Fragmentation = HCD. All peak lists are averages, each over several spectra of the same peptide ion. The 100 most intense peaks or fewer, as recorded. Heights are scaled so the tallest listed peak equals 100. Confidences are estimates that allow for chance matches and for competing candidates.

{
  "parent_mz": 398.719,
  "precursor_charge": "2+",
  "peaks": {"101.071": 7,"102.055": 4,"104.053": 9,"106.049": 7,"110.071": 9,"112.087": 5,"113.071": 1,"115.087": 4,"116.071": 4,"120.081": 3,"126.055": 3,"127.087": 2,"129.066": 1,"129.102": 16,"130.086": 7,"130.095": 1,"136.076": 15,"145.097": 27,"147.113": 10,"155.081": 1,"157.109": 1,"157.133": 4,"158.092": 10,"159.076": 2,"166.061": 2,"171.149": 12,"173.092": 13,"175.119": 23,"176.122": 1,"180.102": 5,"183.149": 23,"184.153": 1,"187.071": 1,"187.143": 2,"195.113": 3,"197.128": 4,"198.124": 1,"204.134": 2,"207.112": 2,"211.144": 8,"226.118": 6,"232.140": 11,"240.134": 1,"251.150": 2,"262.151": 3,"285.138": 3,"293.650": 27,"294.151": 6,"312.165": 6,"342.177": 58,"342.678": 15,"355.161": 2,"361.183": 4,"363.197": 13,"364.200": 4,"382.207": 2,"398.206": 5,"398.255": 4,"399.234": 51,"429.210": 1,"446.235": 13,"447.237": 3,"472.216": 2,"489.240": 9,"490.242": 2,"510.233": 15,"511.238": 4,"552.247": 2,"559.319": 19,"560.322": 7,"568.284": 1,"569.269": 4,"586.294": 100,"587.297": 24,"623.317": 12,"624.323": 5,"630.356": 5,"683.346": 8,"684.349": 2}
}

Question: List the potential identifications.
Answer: LPPQEGR [99%]

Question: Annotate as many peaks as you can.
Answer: imm(Q) 101.071, imm(E) 102.055, imm(R-NH3) 112.087, y_1-H2O 157.109, y_1-NH3 158.092, internal-EG-CO 159.076, y_1 175.119, y_1 M+1 176.122, a_2 183.149, a_2 M+1 184.153, internal-EG 187.071, internal-PP 195.113, internal-PQ-CO 198.124, b_2 211.144, internal-PQ 226.118, y_2 232.140, y_5-NH3++ 285.138, y_5++ 293.650, y_5++ M+1 294.151, y_6++ 342.177, y_6++ M+1 342.678, internal-PQE 355.161, y_3 361.183, y_4-NH3 472.216, y_4 489.240, y_4 M+1 490.242, y_5-H2O 568.284, y_5-NH3 569.269, y_5 586.294, y_5 M+1 587.297, y_6 683.346, y_6 M+1 684.349

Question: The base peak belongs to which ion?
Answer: The ion y_5 gives the peak at m/z 586.294; it corresponds to the last 5 residues (PQEGR), charge 1+.

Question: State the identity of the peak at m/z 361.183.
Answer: m/z 361.183 represents y_3, namely the last 3 residues (EGR), charge 1+.